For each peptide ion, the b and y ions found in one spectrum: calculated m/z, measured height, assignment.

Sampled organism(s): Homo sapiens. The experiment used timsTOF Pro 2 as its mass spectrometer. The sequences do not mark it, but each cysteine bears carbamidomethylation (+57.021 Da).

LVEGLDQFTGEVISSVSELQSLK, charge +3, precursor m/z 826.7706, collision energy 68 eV
> 475.29:70.3 y4
> 588.37:100.0 y5
> 645.37:71.4 y12²⁺
> 717.41:75.0 y6
> 755.39:57.1 b7
> 804.45:70.3 y7
> 902.46:48.8 b8
> 903.51:58.3 y8
> 990.55:27.4 y9
> 1003.51:61.9 b9
> 1060.53:11.9 b10
> 1077.58:46.4 y10
> 1189.57:15.5 b11
> 1190.66:32.1 y11
> 1288.64:56.0 b12
> 1401.73:39.3 b13

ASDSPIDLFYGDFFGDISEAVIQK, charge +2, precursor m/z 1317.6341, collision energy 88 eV
> 275.17:74.0 y2
> 361.14:79.4 b4
> 388.26:42.5 y3
> 458.19:37.0 b5
> 487.32:34.3 y4
> 558.36:58.9 y5
> 571.27:53.4 b6
> 686.30:100.0 b7
> 687.40:94.5 y6
> 774.44:75.3 y7
> 799.38:31.5 b8
> 946.45:64.4 b9
> 1059.57:35.6 y10
> 1109.52:64.4 b10
> 1166.54:58.9 b11
> 1206.64:28.8 y11
> 1281.56:65.8 b12
> 1353.70:30.1 y12
> 1468.73:31.5 y13
> 1525.75:65.8 y14
> 1575.70:41.1 b14
> 1688.82:42.5 y15
> 1835.89:64.4 y16
> 1860.83:38.4 b17
> 1948.97:27.4 y17

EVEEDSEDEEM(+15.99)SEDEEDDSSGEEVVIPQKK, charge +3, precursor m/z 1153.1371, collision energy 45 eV
> 147.11:52.8 y1
> 358.16:100.0 b3
> 403.27:93.3 y3
> 487.20:87.6 b4
> 500.32:67.4 y4
> 563.83:84.3 y10²⁺
> 613.40:62.9 y5
> 712.47:41.6 y6
> 811.54:92.1 y7
> 933.33:39.3 b8
> 940.58:64.1 y8
> 1069.63:52.8 y9
> 1300.71:33.7 y12
> 1415.74:56.2 y13

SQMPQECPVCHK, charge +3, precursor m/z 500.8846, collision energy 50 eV
> 216.10:97.4 b2
> 284.17:59.2 y2
> 444.20:59.2 y3
> 640.32:100.0 y5
> 800.35:61.9 y6
> 929.40:73.7 y7

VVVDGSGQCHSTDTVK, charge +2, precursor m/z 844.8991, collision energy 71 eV
> 199.14:100.0 b2
> 246.18:66.4 y2
> 650.34:23.0 y6
> 947.43:54.0 y8
> 1132.51:65.5 y10
> 1276.56:32.7 y12
> 1391.59:41.6 y13
> 1490.65:54.9 y14
> 1589.72:17.7 y15

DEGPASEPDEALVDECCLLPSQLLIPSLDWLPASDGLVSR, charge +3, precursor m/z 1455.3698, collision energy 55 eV
> 399.15:100.0 b4
> 531.32:81.0 y5
> 557.22:83.5 b6
> 600.82:88.6 y11²⁺
> 686.26:48.1 b7
> 733.38:29.1 y7
> 804.42:40.5 y8
> 863.46:74.7 y16²⁺
> 901.47:11.4 y9
> 1014.56:27.9 y10
> 1200.64:13.9 y11
> 1211.51:63.3 b12
> 1310.57:44.3 b13
> 1315.66:63.3 y12
> 1428.75:25.3 y13
> 1515.78:84.8 y14
> 1612.83:73.4 y15
> 1714.67:53.2 b16
> 1725.92:15.2 y16
> 1839.00:38.0 y17
> 1874.71:49.4 b17
> 1987.79:55.7 b18

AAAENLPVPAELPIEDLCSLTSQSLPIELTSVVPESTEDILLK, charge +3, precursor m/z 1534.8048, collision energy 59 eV
> 147.11:74.3 y1
> 486.36:23.9 y4
> 570.29:17.4 b6
> 667.34:39.5 b7
> 730.43:35.8 y6
> 766.41:31.2 b8
> 1047.56:53.2 y9
> 1144.61:100.0 y10
> 1176.63:48.6 b12
> 1243.68:59.6 y11
> 1342.75:47.7 y12
> 1429.78:68.8 y13
> 1530.83:49.5 y14
> 1643.91:30.3 y15
> 1772.95:10.1 y16
> 1886.04:48.6 y17
> 1983.09:41.3 y18